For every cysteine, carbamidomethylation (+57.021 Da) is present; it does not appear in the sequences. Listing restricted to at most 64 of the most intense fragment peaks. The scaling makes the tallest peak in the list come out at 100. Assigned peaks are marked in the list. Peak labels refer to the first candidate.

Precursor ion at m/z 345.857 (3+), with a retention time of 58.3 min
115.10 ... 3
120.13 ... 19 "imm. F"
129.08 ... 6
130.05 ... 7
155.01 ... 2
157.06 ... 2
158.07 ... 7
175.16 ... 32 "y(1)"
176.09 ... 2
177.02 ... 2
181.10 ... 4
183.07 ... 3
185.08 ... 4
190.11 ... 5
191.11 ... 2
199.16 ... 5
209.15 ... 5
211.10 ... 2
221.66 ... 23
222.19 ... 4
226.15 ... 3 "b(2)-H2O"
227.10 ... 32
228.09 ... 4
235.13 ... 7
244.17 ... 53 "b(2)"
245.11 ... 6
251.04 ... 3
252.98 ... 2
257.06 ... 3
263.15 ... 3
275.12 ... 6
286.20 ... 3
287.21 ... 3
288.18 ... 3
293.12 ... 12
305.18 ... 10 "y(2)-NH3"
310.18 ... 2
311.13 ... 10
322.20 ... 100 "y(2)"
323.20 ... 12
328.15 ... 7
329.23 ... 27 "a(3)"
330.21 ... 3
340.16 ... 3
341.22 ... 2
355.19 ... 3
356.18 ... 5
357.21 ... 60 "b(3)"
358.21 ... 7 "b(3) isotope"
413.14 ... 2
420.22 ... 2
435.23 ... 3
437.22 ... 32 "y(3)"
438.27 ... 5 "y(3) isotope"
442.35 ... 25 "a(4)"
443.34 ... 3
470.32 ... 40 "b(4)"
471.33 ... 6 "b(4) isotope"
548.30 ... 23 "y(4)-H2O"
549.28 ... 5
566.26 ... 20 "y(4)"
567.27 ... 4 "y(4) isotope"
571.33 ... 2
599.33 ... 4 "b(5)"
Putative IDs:
1. SRLLEDFR	99%
Mods: none
Chemical formula: C45H74N14O14
Calculated mass: 1034.5509 Da
Explained intensity: 66%
Bond coverage: 6 of 7
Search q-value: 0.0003
Precursor neutral mass: 1034.549 Da

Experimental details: The sample analysed here came from Homo sapiens. Protease: trypsin. Mass spectrometer Orbitrap Fusion Lumos, fragmentation HCD. Low-resolution MS/MS; allow 0.5 m/z on fragment masses.